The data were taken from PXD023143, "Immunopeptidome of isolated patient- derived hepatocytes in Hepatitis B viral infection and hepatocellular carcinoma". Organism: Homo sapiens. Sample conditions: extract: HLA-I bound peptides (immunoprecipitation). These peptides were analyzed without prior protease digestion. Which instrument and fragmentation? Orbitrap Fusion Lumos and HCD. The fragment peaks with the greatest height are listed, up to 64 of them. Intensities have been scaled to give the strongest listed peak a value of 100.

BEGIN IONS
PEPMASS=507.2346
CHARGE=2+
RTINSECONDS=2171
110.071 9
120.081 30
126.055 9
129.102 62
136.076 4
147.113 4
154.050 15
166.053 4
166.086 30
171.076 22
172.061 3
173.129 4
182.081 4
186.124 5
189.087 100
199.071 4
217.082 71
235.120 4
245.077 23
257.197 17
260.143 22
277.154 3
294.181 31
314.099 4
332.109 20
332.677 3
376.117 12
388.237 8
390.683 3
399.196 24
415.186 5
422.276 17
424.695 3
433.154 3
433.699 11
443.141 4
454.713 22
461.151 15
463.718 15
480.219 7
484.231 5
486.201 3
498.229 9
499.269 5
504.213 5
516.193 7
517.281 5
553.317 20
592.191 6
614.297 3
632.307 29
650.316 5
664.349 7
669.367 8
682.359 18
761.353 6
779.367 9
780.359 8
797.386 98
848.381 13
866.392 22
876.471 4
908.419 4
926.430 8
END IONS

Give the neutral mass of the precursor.
Neutral mass = 2 × (m/z − 1.00728) = 1012.455 Da.

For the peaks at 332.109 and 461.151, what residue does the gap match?
Between the peaks lies a gap of 129.042, matching glutamate (E), for which the residue mass is 129.043.

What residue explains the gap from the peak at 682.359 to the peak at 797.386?
The gap comes to 115.027. The residue that fits is aspartate (D), residue mass 115.027.

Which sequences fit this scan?
SEDEMKKF (firm, 99%)

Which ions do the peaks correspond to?
y1 = 166.086 | y2 = 294.181 | y3 = 422.276 | y4 = 553.317 | y5 = 682.359 | y6 = 797.386 | y6++ = 399.196 | y7 = 926.430 | y7++ = 463.718 | b2 = 217.082 | b3 = 332.109 | b4 = 461.151 | b5 = 592.191 | b7 = 848.381 | b7++ = 424.695 | y2-NH3 = 277.154 | y5-H2O = 664.349 | y5-H2O++ = 332.677 | y6-NH3 = 780.359 | y6-NH3++ = 390.683 | y7-H2O = 908.419 | y7-H2O++ = 454.713 | b2-H2O = 199.071 | b3-H2O = 314.099 | b4-H2O = 443.141 | a2 = 189.087 | a4 = 433.154 | p-H2O++ = 498.229 | int ED = 245.077 | int KK = 257.197 | int MK = 260.143 | int DEM = 376.117 | int MKK = 388.237 | int DEMK = 504.213 | int EMKK = 517.281 | imm(F) = 120.081